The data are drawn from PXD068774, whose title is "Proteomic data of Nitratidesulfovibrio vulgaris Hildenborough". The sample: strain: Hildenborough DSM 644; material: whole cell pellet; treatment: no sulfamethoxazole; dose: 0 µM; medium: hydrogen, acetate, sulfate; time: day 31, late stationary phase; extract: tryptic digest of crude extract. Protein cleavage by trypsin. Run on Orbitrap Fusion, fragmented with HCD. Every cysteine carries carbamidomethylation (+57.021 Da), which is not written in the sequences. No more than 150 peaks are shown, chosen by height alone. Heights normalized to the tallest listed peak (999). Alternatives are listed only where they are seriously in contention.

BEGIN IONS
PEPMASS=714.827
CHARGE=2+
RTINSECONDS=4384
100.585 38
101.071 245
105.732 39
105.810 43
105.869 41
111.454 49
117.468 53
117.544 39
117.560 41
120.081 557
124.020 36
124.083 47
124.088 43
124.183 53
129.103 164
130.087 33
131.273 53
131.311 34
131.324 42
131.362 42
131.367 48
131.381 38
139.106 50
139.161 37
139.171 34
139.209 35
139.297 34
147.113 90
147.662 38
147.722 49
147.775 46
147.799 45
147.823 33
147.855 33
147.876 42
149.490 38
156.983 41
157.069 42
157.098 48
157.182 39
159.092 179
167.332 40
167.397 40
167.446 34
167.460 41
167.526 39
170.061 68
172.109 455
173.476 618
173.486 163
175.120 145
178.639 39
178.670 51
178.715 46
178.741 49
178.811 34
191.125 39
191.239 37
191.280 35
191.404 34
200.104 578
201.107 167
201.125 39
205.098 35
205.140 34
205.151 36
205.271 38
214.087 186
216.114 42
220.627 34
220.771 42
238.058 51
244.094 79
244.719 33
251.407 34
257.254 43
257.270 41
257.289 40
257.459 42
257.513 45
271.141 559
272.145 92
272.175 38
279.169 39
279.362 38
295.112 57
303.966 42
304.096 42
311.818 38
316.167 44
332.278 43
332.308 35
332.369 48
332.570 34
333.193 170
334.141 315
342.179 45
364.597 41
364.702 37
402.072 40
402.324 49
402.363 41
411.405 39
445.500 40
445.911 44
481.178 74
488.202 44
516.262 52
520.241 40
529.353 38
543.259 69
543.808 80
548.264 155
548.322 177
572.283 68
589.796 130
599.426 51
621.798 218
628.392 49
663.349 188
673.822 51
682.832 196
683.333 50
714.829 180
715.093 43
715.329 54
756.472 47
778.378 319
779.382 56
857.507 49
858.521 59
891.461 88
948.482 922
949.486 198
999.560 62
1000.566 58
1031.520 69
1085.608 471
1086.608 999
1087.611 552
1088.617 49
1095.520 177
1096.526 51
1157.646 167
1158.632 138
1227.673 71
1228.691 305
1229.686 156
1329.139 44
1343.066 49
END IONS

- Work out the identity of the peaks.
  120.08 immonium F, 129.10 y1-H2O, 130.09 y1-NH3, 147.11 y1, 159.09 immonium W, 316.17 y2-NH3, 333.19 y2, 334.14 b3, 481.18 b4, 516.26 y9-CH4SO++, 548.26 y9++, 548.32 y4, 589.80 y10-CH4SO++, 621.80 y10++, 663.35 y5, 682.83 precursor-CH4SO++, 683.33 precursor-CH4SO++ isotope, 714.83 precursor++, 715.33 precursor++ isotope, 778.38 y6, 779.38 y6 isotope, 891.46 y7, 948.48 y8, 949.49 y8 isotope, 1031.52 y9-CH4SO, 1095.52 y9, 1096.53 y9 isotope

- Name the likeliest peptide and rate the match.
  {"ADFM(+15.99)GLDDSKWK": "99%"}

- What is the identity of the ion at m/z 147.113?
  The peak at m/z 147.113 belongs to y1, i.e. the last residue (K), charge 1+.

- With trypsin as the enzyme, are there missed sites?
  Missed sites: 1, after K10.